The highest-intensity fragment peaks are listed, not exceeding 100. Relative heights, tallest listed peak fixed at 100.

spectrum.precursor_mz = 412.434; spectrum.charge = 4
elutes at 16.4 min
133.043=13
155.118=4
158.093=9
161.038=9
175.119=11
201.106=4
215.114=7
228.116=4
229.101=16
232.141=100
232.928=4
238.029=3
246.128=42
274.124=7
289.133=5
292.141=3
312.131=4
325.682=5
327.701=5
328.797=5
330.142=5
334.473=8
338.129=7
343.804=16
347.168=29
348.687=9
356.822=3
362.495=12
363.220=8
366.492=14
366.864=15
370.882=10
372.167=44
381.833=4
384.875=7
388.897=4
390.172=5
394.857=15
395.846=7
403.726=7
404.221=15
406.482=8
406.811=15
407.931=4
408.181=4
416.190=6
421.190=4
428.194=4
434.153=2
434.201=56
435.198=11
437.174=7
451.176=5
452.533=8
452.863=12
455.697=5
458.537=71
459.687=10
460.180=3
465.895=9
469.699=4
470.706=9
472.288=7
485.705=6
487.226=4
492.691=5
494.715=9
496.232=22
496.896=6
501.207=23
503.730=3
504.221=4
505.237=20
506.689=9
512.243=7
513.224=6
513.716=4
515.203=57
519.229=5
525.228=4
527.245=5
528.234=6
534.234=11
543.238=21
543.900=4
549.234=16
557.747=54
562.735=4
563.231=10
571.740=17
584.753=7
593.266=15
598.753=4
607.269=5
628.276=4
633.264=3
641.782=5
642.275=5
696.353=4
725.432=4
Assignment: no confident match

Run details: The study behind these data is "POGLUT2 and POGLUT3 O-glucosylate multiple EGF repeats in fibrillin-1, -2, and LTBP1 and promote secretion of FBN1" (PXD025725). The analysed material came from Homo sapiens. Sample details: strain: HEK293T; material: recombinant protein purified from conditioned medium; genotype: wild type; protein: FBN1 N-terminal fragment. The peptides come from proteins digested with trypsin. Acquired on Q Exactive with HCD.